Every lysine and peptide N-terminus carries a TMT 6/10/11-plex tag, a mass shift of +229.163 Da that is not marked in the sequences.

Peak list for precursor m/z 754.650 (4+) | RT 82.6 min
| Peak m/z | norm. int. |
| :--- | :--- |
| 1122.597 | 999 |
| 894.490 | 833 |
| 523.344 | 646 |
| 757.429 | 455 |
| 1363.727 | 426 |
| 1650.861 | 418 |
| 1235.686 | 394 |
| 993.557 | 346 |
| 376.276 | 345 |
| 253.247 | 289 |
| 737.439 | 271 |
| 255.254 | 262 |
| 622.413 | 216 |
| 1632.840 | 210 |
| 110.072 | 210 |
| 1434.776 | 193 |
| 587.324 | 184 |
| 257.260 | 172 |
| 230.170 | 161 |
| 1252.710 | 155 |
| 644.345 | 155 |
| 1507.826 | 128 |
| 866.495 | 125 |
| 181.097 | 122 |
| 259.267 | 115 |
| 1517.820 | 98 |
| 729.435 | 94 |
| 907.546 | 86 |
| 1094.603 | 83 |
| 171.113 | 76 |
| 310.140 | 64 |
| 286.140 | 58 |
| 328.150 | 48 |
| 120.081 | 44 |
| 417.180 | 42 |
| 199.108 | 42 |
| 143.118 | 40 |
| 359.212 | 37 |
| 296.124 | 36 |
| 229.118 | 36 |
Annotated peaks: 376.276 [y1 +K], 523.344 [y2 +F], 622.413 [y3 +V], 737.439 [y4 +D], 907.546 [y6 +GL], 359.212 [b1 +E], 587.324 [b3 +LD], 644.345 [b4 +G], 757.429 [b5 +I], 894.490 [b6 +H], 993.557 [b7 +V], 1122.597 [b8 +E], 1235.686 [b9 +L], 1434.776 [b11 +QA], 1650.861 [b13 +TD], 1517.820 [b12-18], 1632.840 [b13-18], 729.435 [a5], 866.495 [a6], 1094.603 [a8], 143.118 [GI-28 internal], 171.113 [GI internal], 181.097 [PT-18 internal], 199.108 [PT internal], 229.118 [LD internal], 286.140 [LDG internal], 310.140 [PTE-18 internal], 328.150 [PTE internal], 417.180 [MGLD internal], 110.072 [immonium H], 120.081 [immonium F], 230.170 [intact tag]
ID: ELDGIHVELQATDPTEMGLDVFK, confident, 99%
Formula: C128[13C]8H217N29[15N]2O43S
Monoisotopic mass: 3014.5676 Da
Explained intensity: 82%
Cleavages seen: 15 of 22
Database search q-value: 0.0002
Protein match: Actin-depolymerizing factor 2 (KIW84_014675, A0A9D5BNR1)
Location: 120-142
Residues whose order the peaks leave open: L2-D3, Q10-A11, T12-D13, P14-M17, G18-L19

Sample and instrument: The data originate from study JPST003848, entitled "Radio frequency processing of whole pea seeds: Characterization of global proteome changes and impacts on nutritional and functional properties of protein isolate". Taxonomy: Lathyrus oleraceus subsp. oleraceus. Proteins were cut into peptides with trypsin. Instrument: Q Exactive.